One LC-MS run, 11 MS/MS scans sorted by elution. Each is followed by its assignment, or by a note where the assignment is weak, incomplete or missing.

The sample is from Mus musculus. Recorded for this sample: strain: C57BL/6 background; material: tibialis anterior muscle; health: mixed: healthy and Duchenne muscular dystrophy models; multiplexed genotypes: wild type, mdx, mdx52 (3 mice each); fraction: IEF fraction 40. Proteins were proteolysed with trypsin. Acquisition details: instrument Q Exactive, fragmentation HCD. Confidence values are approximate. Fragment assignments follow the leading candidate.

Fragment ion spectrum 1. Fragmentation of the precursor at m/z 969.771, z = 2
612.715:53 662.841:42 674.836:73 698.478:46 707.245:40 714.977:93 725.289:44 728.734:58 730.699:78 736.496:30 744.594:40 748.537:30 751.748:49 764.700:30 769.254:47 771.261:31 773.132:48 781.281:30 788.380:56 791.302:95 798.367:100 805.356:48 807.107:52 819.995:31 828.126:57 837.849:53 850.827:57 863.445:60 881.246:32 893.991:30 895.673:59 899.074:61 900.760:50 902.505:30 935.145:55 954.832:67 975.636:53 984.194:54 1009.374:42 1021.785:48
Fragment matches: no ion series assigned
Sequence: no peptide assigned
Neutral mass: 1937.527 Da

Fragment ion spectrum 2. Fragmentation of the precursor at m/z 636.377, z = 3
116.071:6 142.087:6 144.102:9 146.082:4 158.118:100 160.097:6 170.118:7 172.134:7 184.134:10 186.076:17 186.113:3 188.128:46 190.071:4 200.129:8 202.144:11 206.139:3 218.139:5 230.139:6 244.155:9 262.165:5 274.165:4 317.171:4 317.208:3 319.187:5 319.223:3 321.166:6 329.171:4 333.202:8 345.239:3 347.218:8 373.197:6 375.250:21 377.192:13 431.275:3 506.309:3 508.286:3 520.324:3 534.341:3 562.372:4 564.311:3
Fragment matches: no ion series assigned
Sequence: not identified
Neutral mass: 1906.109 Da

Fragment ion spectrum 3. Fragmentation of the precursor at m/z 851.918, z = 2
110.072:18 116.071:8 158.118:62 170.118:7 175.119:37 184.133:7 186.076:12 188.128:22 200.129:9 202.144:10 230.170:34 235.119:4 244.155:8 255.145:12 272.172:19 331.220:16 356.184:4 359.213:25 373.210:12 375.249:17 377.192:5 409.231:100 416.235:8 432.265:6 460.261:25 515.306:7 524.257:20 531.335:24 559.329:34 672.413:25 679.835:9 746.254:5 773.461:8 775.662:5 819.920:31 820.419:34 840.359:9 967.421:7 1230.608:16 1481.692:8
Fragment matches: imm(H) (110.072), y1 (175.119), tag ion (230.170), internal HP (235.119), y2-17 (255.145), y2 (272.172), a1 (331.220), b1 (359.213), y3 (409.231), a2 (432.265), b2 (460.261), y4 (524.257), a3 (531.335), b3 (559.329), b4 (672.413), b5 (773.461), prec-64^2 (819.920), prec-64^2 M+1 (820.419), y9-64 (967.421), b10-64 (1230.608)
Sequence: (+229.16)-ETVITM(+15.99)SGDDHPR, 99%
Chemical formula: C67[13C]4H116N19[15N]O26S | Calculated monoisotopic mass: 1701.8195 Da | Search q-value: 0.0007 | Organism: Mus musculus | Neutral mass: 1701.821 Da

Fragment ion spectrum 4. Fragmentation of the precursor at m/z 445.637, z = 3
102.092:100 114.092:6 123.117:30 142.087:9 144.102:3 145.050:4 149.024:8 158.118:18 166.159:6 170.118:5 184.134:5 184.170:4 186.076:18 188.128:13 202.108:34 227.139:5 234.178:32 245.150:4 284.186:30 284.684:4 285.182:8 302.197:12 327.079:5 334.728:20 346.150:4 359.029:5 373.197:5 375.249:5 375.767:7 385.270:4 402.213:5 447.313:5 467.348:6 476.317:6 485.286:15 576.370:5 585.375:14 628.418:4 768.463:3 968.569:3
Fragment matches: no ion series assigned
Sequence: no confident match
Neutral mass: 1333.889 Da

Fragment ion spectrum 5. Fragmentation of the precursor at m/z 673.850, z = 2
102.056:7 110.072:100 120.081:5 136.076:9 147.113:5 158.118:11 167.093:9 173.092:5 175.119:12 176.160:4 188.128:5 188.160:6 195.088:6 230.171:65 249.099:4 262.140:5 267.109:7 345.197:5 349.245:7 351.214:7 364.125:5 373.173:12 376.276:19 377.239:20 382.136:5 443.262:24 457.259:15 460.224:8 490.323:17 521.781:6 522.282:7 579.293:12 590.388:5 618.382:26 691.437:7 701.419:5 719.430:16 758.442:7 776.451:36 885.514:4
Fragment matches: no ion series assigned
Sequence: unassigned
Neutral mass: 1345.685 Da

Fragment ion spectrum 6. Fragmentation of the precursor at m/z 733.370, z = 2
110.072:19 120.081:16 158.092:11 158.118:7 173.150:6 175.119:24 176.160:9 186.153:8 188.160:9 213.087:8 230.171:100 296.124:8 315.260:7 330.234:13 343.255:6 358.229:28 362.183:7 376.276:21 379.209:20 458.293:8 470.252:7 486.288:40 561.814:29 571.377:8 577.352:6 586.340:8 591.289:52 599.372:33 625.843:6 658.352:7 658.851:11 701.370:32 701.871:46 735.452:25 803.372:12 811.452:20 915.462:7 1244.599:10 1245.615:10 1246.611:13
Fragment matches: imm(F) (120.081), y1-17 (158.092), y1 (175.119), tag ion (230.171), a1 (330.234), b1 (358.229), y3-17 (362.183), y3 (379.209), a2 (458.293), b2 (486.288), a3 (571.377), y5-64 (591.289), b3 (599.372), prec-64^2 (701.370), prec-64^2 M+1 (701.871), y7-64 (803.372), b5 (811.452)
Sequence: (+229.16)-QQLPDM(+15.99)EFGR, 80%
Neutral mass: 1464.725 Da

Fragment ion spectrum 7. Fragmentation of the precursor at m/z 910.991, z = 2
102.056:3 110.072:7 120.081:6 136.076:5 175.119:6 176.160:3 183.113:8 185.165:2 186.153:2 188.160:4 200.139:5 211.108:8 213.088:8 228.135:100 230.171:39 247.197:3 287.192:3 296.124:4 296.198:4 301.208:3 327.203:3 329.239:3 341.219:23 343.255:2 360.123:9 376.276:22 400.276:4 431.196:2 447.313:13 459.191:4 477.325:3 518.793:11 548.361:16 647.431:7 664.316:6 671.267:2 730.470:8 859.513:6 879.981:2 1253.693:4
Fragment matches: no ion series assigned
Sequence: no confident match
Neutral mass: 1819.967 Da

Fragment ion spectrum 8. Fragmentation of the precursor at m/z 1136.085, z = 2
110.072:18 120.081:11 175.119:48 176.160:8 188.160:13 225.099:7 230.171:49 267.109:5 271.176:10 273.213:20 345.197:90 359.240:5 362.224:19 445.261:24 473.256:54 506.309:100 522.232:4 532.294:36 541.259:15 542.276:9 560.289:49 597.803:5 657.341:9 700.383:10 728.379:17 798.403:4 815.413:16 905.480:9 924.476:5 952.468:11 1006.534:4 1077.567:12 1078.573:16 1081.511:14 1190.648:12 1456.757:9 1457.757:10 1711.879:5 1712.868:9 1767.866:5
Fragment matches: imm(H) (110.072), imm(F) (120.081), y1 (175.119), internal SH (225.099), tag ion (230.171), internal HE (267.109), y2-17 (271.176), b1 (345.197), y3 (359.240), a2 (445.261), b2 (473.256), y4 (506.309), internal PASHE (522.232), a3 (532.294), b3-18 (542.276), b3 (560.289), b9^2 (597.803), b4 (657.341), a5 (700.383), b5 (728.379), b6 (815.413), y8 (905.480), a7 (924.476), b7 (952.468), y9 (1006.534), y10 (1077.567), y10 M+1 (1078.573), b8 (1081.511), y11 (1190.648), y13 (1456.757), y13 M+1 (1457.757), y16 (1711.879), y16 M+1 (1712.868)
Sequence: (+229.16)-DQSPASHEIATNLGDFALR, 50%; or (+229.16)-DQSPASHEIATNLGDFAIR, 50%
I/L variants: identical fragment masses.
Neutral mass: 2270.155 Da

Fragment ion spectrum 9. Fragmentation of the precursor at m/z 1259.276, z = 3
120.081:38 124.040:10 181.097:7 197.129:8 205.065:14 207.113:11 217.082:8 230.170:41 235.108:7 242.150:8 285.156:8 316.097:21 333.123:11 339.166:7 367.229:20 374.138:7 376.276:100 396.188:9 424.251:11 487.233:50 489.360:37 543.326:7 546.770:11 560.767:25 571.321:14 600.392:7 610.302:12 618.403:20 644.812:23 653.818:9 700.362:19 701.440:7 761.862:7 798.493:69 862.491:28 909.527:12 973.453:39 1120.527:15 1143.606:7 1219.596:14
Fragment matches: imm(F) (120.081), internal GM(+15.99) (205.065), internal SF-28 (207.113), internal SE (217.082), tag ion (230.170), internal SF (235.108), internal IQ (242.150), internal VQG (285.156), internal QGM(+15.99) (333.123), b1 (367.229), internal PM(+15.99)E (374.138), y1 (376.276), b2 (424.251), b7^2 (487.233), y2 (489.360), a3 (543.326), b8^2 (560.767), b3 (571.321), y3-18 (600.392), b9^2 (610.302), y3 (618.403), b10-18^2 (644.812), b10^2 (653.818), b4 (700.362), y4-64 (701.440), b12-18^2 (761.862), y5-64 (798.493), y5 (862.491), b7 (973.453), b8 (1120.527), y8-64 (1143.606), b9 (1219.596)
Sequence: (+229.16)-HGFETGDFVSFSEVQGM(+15.99)IQLNGC(+57.02)QPM(+15.99)EIK(+229.16), 90%
Chemical formula: C159[13C]8H257N39[15N]2O52S3 | Calculated monoisotopic mass: 3774.8097 Da | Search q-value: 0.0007 | Organism: Mus musculus | Neutral mass: 3774.806 Da

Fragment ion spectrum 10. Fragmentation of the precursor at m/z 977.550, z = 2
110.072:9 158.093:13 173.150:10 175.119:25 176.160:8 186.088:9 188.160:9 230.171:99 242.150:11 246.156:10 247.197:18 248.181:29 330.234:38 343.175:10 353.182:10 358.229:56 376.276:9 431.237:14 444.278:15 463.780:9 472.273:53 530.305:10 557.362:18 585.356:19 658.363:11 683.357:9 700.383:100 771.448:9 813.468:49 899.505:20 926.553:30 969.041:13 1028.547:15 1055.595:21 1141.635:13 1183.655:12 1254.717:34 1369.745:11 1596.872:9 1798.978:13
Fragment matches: y1-17 (158.093), y1 (175.119), internal AN (186.088), tag ion (230.171), internal QL (242.150), y2 (246.156), a1 (330.234), y3-17 (343.175), b1 (358.229), y4 (431.237), a2 (444.278), b2 (472.273), y5 (530.305), a3 (557.362), b3 (585.356), y6 (658.363), b4-17 (683.357), b4 (700.383), y7 (771.448), b5 (813.468), y8 (899.505), b6 (926.553), prec-17^2 (969.041), y9 (1028.547), b7 (1055.595), y10 (1141.635), b8 (1183.655), y11 (1254.717), y12 (1369.745), y14 (1596.872)
Sequence: (+229.16)-QNLDLLEQLQVANAR, 99%
Chemical formula: C81[13C]4H145N24[15N]O27 | Calculated monoisotopic mass: 1953.0846 Da | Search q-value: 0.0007 | Organism: Mus musculus | Neutral mass: 1953.085 Da

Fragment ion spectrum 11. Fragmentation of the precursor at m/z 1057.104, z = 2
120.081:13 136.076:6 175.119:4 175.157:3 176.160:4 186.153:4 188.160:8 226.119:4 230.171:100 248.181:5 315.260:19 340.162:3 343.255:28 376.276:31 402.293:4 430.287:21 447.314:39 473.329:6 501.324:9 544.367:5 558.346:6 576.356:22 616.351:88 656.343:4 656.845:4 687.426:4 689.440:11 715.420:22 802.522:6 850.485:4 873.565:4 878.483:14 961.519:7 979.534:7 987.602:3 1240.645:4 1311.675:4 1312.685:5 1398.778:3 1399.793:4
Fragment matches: imm(F) (120.081), imm(Y) (136.076), tag ion (230.171), a1 (315.260), b1 (343.255), y1 (376.276), a2 (402.293), b2 (430.287), y2 (447.314), a3 (473.329), b3 (501.324), y3-18 (558.346), y3 (576.356), b4 (616.351), a5 (687.426), y4 (689.440), b5 (715.420), y5 (802.522), a6 (850.485), y6 (873.565), b6 (878.483), b7-18 (961.519), b7 (979.534), y7 (987.602), b9 (1240.645), b10 (1311.675), b10 M+1 (1312.685), y10 (1398.778), y10 M+1 (1399.793)
Sequence: (+229.16)-LSADVYTFNALIEAK(+229.16), 99%
Chemical formula: C92[13C]8H159N19[15N]2O28 | Calculated monoisotopic mass: 2112.1873 Da | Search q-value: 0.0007 | Organism: Mus musculus | Neutral mass: 2112.193 Da